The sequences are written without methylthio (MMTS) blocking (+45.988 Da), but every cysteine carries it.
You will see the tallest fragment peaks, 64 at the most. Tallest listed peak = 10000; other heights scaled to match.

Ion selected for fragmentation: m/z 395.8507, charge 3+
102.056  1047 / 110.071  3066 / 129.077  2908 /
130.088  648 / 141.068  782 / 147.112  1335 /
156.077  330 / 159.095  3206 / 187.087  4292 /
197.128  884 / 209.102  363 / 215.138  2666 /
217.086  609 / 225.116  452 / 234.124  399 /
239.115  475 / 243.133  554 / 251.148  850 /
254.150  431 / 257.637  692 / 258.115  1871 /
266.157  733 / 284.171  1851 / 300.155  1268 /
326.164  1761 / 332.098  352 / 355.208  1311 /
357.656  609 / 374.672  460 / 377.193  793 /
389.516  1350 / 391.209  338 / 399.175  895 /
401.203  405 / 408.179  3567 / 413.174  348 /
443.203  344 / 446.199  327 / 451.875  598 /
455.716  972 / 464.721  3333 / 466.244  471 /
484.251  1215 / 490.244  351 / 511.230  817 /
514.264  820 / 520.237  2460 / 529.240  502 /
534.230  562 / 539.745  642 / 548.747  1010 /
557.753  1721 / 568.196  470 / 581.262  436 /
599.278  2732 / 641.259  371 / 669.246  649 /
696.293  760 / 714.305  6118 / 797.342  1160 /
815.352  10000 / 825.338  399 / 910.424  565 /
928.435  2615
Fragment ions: 147.11: y1, 284.17: y2, 355.21: y3, 484.25: y4, 599.28: y5, 714.31: y6, 357.66: y6²⁺, 815.35: y7, 408.18: y7²⁺, 928.44: y8, 464.72: y8²⁺, 529.24: y9²⁺, 557.75: y10²⁺, 130.09: y1-NH3, 466.24: y4-H2O, 581.26: y5-H2O, 696.29: y6-H2O, 797.34: y7-H2O, 399.18: y7-H2O²⁺, 910.42: y8-H2O, 455.72: y8-H2O²⁺, 520.24: y9-H2O²⁺, 548.75: y10-H2O²⁺, 197.13: internal LT-H2O, 209.10: internal AH, 215.14: internal LT, 243.13: internal EL, 300.16: internal GEL, 401.20: internal GELT, 102.06: imm(E), 110.07: imm(H)
Putative peptide: AGELTDDEAHK
Match probability: 99%
Formula: C48H76N14O21 | Theoretical neutral mass: 1184.5309 Da | Mass error: -0.6 ppm | Matched intensity: 65% | Bonds covered: 10 of 10 | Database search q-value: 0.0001

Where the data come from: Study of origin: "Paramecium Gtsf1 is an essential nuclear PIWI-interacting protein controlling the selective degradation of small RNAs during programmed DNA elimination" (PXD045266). Sample: Paramecium triaurelia. Experimental condition: strain: 51; material: whole cells; time: about 1.5 h before onset of autogamy; extract: anti-FLAG immunoprecipitation. The sample was digested using trypsin. Instrument: LTQ Orbitrap Elite.